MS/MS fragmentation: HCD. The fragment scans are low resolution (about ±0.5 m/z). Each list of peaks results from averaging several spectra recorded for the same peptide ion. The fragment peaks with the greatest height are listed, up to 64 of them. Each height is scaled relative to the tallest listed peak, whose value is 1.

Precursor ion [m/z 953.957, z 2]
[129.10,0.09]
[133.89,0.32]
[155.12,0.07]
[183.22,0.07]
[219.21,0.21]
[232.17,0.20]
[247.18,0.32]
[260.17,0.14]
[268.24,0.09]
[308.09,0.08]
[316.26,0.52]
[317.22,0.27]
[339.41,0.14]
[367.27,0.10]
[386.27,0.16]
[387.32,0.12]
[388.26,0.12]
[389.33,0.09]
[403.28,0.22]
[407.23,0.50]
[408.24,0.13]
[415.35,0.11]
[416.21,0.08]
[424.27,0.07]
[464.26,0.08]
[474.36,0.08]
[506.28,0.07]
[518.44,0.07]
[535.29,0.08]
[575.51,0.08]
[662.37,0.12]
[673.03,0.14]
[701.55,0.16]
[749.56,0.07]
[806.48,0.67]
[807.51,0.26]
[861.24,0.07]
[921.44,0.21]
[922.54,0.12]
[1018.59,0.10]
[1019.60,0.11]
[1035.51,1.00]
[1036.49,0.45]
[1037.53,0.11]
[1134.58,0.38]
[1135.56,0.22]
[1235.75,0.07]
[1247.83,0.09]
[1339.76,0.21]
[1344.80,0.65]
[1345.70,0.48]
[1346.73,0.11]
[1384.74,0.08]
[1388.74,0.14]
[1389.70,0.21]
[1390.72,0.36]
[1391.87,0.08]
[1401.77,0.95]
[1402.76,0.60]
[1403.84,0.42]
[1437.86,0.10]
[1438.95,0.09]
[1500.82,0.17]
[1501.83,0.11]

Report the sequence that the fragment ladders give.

Neutral precursor mass: 1905.899 Da, from m/z 953.957 at charge 2+.

y-ion ladder, read starting at the C-terminus, from H2O plus a proton (19.018):
y2 232.17: +213.15 = a gap that could be G + R, or N + V
y? 403.28: +171.11 = a gap that could be G + N
y? 474.36: +71.08 = A
y? 575.51: +101.15 = T
y? 662.37: +86.86 = S
y? 749.56: +87.19 = S
y? 806.48: +56.92 = G
y? 921.44: +114.96 = D
y? 1035.51: +114.07 = N
y? 1134.58: +99.07 = V
y? 1247.83: +113.25 = L/I
y? 1344.80: +96.97 = P
y? 1401.77: +56.97 = G
y? 1500.82: +99.05 = V
From the final y ion to the whole peptide (MH+): 406.09 = a gap, not read here

With a proton (1.007) as the starting point, the b ladder from the N-terminus reads:
b2 247.18: +246.17 = a gap that could be D + M, or F + V, or M(+15.99) + V
b? 407.23: +160.05 = a gap that could be C + G
b? 506.28: +99.05 = V

Reading, N- to C-terminus: <gap 246.17><gap 160.05>VGPLVNDGSSTA<gap 171.11><gap 213.15> (unresolved stretches are given as masses). Each L may be isoleucine.

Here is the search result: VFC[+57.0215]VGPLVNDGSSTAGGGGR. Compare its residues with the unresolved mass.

246.17: VF, 246.137 by calculation
160.05: C[+57.0215], 160.031 by calculation
171.11: GGG, 171.064 by calculation
213.15: GR, 213.123 by calculation
Calculated mass 1905.900 Da; observed 1905.899 Da.

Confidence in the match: confident, 99%
Peak assignments: [(219.21, "a2"), (232.17, "y2"), (247.18, "b2"), (386.27, "y5-17"), (403.28, "y5"), (407.23, "b3"), (408.24, "b3+i"), (474.36, "y6"), (506.28, "b4"), (518.44, "y12(2+)"), (535.29, "a5"), (575.51, "y7"), (662.37, "y8"), (673.03, "y15(2+)"), (701.55, "y16(2+)"), (749.56, "y9"), (806.48, "y10"), (807.51, "y10+i"), (921.44, "y11"), (922.54, "y11+i"), (1035.51, "y12"), (1036.49, "y12+i"), (1134.58, "y13"), (1135.56, "y13+i"), (1247.83, "y14"), (1344.80, "y15"), (1345.70, "y15+i"), (1384.74, "y16-17"), (1401.77, "y16"), (1402.76, "y16+i"), (1500.82, "y17"), (1501.83, "y17+i")]